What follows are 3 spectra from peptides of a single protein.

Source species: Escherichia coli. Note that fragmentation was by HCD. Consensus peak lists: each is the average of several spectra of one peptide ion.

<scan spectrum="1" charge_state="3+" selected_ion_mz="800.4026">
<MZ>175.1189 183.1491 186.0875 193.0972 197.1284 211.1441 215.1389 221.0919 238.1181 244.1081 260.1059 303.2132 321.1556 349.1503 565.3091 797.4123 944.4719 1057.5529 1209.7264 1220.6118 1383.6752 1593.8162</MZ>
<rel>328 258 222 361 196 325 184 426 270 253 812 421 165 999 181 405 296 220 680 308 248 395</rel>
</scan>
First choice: YGQLGWTPLYYLNQHFDRK (confidence 99%)
Marked peaks: int(PL-CO) = 183.1491 | int(GQ) = 186.0875 | a2 = 193.0972 | int(PL) = 211.1441 | b2 = 221.0919 | int(GW) = 244.1081 | y2 = 303.2132 | a3 = 321.1556 | b3 = 349.1503 | y4 = 565.3091 | y12^2 = 797.4123 | y7 = 944.4719 | y8 = 1057.5529 | y9 = 1220.6118 | y10 = 1383.6752 | y12 = 1593.8162

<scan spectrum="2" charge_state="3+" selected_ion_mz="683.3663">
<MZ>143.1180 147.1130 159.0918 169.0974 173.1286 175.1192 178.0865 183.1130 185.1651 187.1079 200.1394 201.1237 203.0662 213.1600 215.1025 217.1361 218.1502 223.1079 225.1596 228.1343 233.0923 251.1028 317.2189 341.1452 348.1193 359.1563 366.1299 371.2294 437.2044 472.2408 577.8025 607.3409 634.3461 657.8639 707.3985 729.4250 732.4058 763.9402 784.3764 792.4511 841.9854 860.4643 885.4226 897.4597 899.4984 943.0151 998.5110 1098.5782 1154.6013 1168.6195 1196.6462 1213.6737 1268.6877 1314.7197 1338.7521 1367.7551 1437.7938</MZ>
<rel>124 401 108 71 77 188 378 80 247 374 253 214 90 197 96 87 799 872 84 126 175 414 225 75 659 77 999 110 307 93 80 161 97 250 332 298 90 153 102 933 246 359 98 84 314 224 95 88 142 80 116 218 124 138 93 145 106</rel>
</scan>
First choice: YSDVGLVTPLRDGMNLVAK (confidence 99%)
Marked peaks: y1 = 147.1130 | int(LV-CO) = 185.1651 | int(DV-CO) = 187.1079 | y2-H2O = 200.1394 | y2-NH3 = 201.1237 | int(SD) = 203.0662 | int(LV) = 213.1600 | int(DV) = 215.1025 | y2 = 218.1502 | a2 = 223.1079 | int(NL) = 228.1343 | b2-H2O = 233.0923 | b2 = 251.1028 | y3 = 317.2189 | b3-H2O = 348.1193 | int(SDVG) = 359.1563 | b3 = 366.1299 | int(GLVT) = 371.2294 | y11^2 = 607.3409 | y12^2 = 657.8639 | y13^2 = 707.3985 | y7 = 732.4058 | y14^2 = 763.9402 | y15^2 = 792.4511 | y16^2 = 841.9854 | y17^2 = 899.4984 | y18^2 = 943.0151 | y11-NH3 = 1196.6462 | y11 = 1213.6737 | y12 = 1314.7197

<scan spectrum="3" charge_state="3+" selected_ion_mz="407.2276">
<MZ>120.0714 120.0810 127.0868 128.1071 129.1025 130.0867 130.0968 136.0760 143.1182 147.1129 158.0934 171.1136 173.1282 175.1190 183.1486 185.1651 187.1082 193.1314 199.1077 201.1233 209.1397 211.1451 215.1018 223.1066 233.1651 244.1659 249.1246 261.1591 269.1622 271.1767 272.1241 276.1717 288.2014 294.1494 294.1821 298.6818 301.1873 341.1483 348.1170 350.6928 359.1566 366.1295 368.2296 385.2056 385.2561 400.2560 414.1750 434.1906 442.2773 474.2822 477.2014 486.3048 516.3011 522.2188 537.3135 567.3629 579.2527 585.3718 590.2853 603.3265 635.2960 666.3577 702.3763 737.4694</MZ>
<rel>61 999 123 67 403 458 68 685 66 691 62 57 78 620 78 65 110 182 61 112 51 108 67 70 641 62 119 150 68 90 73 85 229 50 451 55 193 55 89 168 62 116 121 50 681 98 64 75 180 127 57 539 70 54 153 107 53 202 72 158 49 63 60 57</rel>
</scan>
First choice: YSDVGLVTPLR (confidence 99%)
Marked peaks: imm Y = 136.0760 | y1-NH3 = 158.0934 | y1 = 175.1190 | y3^2 = 193.1314 | a2 = 223.1066 | y2-NH3 = 271.1767 | int(DVG) = 272.1241 | y2 = 288.2014 | b3-H2O = 348.1170 | int(SDVG) = 359.1566 | b3 = 366.1295 | y3-NH3 = 368.2296 | int(DVGL) = 385.2056 | y3 = 385.2561 | y4 = 486.3048 | b5 = 522.2188 | y5-H2O = 567.3629 | y5 = 585.3718 | y7-H2O = 737.4694

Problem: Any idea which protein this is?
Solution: Trehalose-6-phosphate synthase (otsA, P31677).

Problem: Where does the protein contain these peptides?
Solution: YGQLGWTPLYYLNQHFDRK (325-343), YSDVGLVTPLR (351-361), YSDVGLVTPLRDGMNLVAK (351-369).

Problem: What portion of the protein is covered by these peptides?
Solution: 8% (38 of 474 residues).